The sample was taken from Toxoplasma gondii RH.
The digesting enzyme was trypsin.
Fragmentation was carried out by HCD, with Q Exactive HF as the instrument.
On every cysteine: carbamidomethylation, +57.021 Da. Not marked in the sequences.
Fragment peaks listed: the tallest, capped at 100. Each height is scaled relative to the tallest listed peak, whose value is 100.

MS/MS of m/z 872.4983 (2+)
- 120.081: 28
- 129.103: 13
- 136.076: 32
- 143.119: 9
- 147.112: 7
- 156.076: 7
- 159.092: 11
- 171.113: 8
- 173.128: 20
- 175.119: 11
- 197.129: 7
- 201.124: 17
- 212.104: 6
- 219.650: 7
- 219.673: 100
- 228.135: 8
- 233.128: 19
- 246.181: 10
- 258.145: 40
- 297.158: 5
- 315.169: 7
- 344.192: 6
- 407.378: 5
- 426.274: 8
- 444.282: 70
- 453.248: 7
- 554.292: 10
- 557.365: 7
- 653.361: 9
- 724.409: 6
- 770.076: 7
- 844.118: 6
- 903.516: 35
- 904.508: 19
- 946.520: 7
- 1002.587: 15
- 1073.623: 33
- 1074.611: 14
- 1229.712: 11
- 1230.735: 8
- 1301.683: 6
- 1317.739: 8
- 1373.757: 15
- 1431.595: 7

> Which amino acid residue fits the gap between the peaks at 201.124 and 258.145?
gap=57.021; residue=glycine (G); residue mass=57.021

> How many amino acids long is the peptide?
19 amino acid residues.

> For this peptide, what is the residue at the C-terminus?
K, that is, lysine.

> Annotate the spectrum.
y1 +K (147.112), y2 +V (246.181), y4 +PT (444.282), y5 +L (557.365), y9 (903.516), y10 +V (1002.587), y11 +A (1073.623), y13 +GV (1229.712), y15 +GS (1373.757), b2 +SL (201.124), b3 +G (258.145), y1-H2O (129.103), y4-H2O (426.274), b7-H2O (554.292), b8-H2O (653.361), a2 (173.128), internal-LG-CO (143.119), internal-LG (171.113), internal-GLG (228.135), internal-GLGS (315.169)

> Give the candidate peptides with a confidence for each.
SLGLGSGVAVGSTTLPTVK, probability 0.99

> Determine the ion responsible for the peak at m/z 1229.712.
Ion y13 is the peak at m/z 1229.712: the last 13 residues (GVAVGSTTLPTVK), charge 1+.